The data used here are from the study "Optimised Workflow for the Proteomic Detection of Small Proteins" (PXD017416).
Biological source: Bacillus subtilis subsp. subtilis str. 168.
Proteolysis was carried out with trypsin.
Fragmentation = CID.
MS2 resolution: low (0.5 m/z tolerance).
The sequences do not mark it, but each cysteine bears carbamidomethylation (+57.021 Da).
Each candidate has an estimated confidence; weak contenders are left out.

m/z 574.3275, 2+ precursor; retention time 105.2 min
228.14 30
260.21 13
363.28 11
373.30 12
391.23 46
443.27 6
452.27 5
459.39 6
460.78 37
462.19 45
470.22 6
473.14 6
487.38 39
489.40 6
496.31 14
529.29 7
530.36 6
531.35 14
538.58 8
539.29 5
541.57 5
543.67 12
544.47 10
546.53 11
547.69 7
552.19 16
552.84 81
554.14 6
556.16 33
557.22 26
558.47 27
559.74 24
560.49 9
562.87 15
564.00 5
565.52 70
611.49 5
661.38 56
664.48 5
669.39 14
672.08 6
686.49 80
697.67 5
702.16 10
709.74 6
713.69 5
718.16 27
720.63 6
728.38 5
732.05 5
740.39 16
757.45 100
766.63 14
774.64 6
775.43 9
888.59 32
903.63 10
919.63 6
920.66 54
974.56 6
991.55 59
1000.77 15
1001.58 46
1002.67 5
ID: [+43.0058]-IAYAQANLLK
How sure: 0.90
Could also be: none close
Modifications: carbamylation on the N-terminus
Theoretical neutral mass: 1146.6397 Da
Mass error: +0.6 ppm
Explained intensity: 64%
Cleavages seen: 9 of 9
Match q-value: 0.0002
Source protein: Uncharacterized protein YtxK (ytxK, P37876)
Position in protein: 159-168
Organism: Bacillus subtilis
Marked peaks: {"y2 +LK": 260.21, "y3 +L": 373.30, "y4 +N": 487.38, "y5 +A": 558.47, "y6 +Q": 686.49, "y7 +A": 757.45, "y8 +Y": 920.66, "y8²⁺": 460.78, "y9 +A": 991.55, "y9²⁺": 496.31, "b2 +[+43.0058]-IA": 228.14, "b3 +Y": 391.23, "b4 +A": 462.19, "b6 +QA": 661.38, "b7 +N": 775.43, "b8 +L": 888.59, "b9 +L": 1001.58, "y6-NH3": 669.39, "y7-NH3": 740.39, "y8-NH3": 903.63, "y9-NH3": 974.56, "a3": 363.28, "parent-H2O²⁺": 565.52, "b9 13C": 1002.67}